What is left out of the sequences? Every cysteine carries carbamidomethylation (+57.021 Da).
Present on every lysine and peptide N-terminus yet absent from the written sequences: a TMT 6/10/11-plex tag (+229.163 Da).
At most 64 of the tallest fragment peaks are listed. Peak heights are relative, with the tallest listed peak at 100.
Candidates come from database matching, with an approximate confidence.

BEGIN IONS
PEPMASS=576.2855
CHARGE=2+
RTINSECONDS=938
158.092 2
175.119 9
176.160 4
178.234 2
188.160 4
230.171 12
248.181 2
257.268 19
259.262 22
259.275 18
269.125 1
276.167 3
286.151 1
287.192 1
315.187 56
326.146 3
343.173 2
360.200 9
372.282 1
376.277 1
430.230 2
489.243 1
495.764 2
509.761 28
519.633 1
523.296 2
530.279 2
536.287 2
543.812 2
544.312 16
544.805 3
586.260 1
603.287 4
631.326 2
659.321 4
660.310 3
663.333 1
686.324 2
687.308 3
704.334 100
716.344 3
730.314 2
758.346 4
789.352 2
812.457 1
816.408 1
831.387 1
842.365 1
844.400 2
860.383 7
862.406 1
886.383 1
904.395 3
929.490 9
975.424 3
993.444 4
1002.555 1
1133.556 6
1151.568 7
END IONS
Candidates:
1) W[Dioxidation]TNEGQR - fairly high
Modifications: dioxidation on W1
Chemical formula: C45[13C]4H75N14[15N]O17
Error: -0.5 ppm
Cleavages seen: 5 of 6
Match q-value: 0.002
Measured neutral mass: 1150.556 Da
Residues the ladder does not order: G5-Q6
Assigned peaks:
158.09	y(1)-NH3
175.12	y(1)
230.17	intact tag
286.15	y(2)-NH3
343.17	y(3)-NH3
360.20	y(3)
489.24	y(4)
586.26	y(5)-NH3
603.29	y(5)
663.33	b(3)
686.32	y(6)-H2O
687.31	y(6)-NH3
704.33	y(6)
831.39	b(5)-H2O
1151.57	precursor

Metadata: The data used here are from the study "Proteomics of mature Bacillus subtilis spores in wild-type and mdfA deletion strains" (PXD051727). The origin of the sample is Bacillus subtilis PY79. The sample: strain: PY79; material: mature spores; extract: high pH reversed-phase peptide fraction; fraction: 3. Proteins were cut into peptides with trypsin. The peptides were measured on Orbitrap Fusion.